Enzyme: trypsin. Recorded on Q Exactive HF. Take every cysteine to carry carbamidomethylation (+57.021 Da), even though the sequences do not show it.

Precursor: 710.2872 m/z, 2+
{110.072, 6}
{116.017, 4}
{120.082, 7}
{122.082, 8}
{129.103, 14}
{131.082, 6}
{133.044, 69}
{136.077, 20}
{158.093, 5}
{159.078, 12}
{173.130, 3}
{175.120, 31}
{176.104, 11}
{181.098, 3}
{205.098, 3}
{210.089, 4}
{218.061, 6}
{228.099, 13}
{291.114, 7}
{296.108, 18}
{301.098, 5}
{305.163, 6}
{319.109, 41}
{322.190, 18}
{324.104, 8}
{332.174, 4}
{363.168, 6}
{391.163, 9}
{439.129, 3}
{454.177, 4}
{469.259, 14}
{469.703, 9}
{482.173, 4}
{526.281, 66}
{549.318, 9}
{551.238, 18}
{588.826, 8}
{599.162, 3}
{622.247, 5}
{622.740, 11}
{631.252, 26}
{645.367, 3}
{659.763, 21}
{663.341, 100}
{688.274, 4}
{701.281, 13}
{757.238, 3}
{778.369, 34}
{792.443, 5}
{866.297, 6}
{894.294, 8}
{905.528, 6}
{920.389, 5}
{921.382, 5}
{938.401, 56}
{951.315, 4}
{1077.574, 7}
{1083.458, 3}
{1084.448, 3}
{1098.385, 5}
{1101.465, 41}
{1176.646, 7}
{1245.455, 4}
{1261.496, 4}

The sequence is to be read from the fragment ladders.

The precursor appears at m/z 710.2872 with charge 2+; its neutral mass is 1418.560 Da.

y series, C-terminal end first, starting from the mass of water plus a proton (19.018):
y1 175.120: +156.102 = R
y2 322.190: +147.070 = F
y3 469.259: +147.069 = F
y4 526.281: +57.022 = G
y5 663.341: +137.060 = H
y6 778.369: +115.028 = D
y7 938.401: +160.032 = C(+57.02)
y8 1101.465: +163.064 = Y
y9 1261.496: +160.031 = C(+57.02)
MH+ minus the last y ion: 158.07 = possibly A + S, or G + T

b ladder, starting at 1.007 for a proton, read from the N-terminus:
b2 159.078: +158.071 = possibly A + S, or G + T
b3 319.109: +160.031 = C(+57.02)
b4 482.173: +163.064 = Y
b6 757.238: +275.065 = possibly C(+57.02) + D
b7 894.294: +137.056 = H
b8 951.315: +57.021 = G
b9 1098.385: +147.070 = F
b10 1245.455: +147.070 = F
From the last b ion to the whole peptide (MH+, less water): 156.10 = R

These singly charged ions give only part of the sequence: (158.071 Da)CYCDHGFFR.

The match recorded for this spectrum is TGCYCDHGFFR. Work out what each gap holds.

158.071 = TG (calculated 158.069)
Whole peptide: calculated 1418.550 Da, measured 1418.560.

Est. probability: 0.99
Peak labels:
y1+ 175.120
y2+ 322.190
y3+ 469.259
y4+ 526.281
y5+ 663.341
y5++ 332.174
y6+ 778.369
y7+ 938.401
y7++ 469.703
y8+ 1101.465
y8++ 551.238
y9+ 1261.496
y9++ 631.252
y10++ 659.763
b2+ 159.078
b3+ 319.109
b4+ 482.173
b6+ 757.238
b7+ 894.294
b8+ 951.315
b9+ 1098.385
b10+ 1245.455
y1-NH3+ 158.093
y2-NH3+ 305.163
y7-H2O+ 920.389
y7-NH3+ 921.382
y8-H2O+ 1083.458
y8-NH3+ 1084.448
y9-H2O++ 622.247
y9-NH3++ 622.740
b3-H2O+ 301.098
a2+ 131.082
a3+ 291.114
a4+ 454.177
a7+ 866.297
prec-H2O++ 701.281
GF internal 205.098
GC internal 218.061
CY-CO internal 296.108
CY internal 324.104
YCD internal 439.129
CYCD internal 599.162
imm(H) 110.072
imm(F) 120.082
imm(C(cam)) 133.044
imm(Y) 136.077
Probable co-eluting peptide: KIVGDIKDFQVR/2 at m/z 709.42, with y4+ 549.318, y6+ 792.443, y7+ 905.528, y9+ 1077.574, y10+ 1176.646